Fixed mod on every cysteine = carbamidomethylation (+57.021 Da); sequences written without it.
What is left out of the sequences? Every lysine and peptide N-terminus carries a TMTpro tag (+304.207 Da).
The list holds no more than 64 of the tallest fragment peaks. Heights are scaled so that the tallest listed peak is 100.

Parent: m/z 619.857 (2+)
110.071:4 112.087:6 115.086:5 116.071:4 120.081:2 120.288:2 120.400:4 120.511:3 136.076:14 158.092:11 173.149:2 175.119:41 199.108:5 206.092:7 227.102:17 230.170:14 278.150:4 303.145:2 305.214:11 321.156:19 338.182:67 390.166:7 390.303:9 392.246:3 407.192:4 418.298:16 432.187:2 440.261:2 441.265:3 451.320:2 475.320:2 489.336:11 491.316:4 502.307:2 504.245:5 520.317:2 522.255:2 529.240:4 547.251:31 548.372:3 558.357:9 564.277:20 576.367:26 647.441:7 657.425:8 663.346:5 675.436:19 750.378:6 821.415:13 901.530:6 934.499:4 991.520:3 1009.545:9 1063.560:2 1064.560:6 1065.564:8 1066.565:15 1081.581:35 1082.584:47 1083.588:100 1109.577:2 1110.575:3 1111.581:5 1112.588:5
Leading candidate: LASVPEYR (prob. 99%)
Monoisotopic mass: 1237.6991 Da
Matched intensity: 54%
Bond coverage: 6 of 7
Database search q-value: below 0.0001
Protein: Forkhead box protein K1 (FOXK1, P85037)
Position in protein: 457-464
Residues whose order the peaks leave open: P5-E6
Fragment assignments:
175.119 → y1+
338.182 → y2+
564.277 → y4+
663.346 → y5+
750.378 → y6+
821.415 → y7+
418.298 → b1+
489.336 → b2+
576.367 → b3+
675.436 → b4+
901.530 → b6+
158.092 → y1-NH3+
321.156 → y2-NH3+
547.251 → y4-NH3+
558.357 → b3-H2O+
657.425 → b4-H2O+
390.303 → a1+
548.372 → a3+
647.441 → a4+
199.108 → internal PE-CO
227.102 → internal PE
390.166 → internal PEY
112.087 → imm. R-NH3
136.076 → imm. Y
305.214 → cleaved tag

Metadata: Organism(s): Homo sapiens. Enzyme used for proteolysis: trypsin. Peptides were fragmented with HCD and the spectra were recorded on Orbitrap Exploris 480.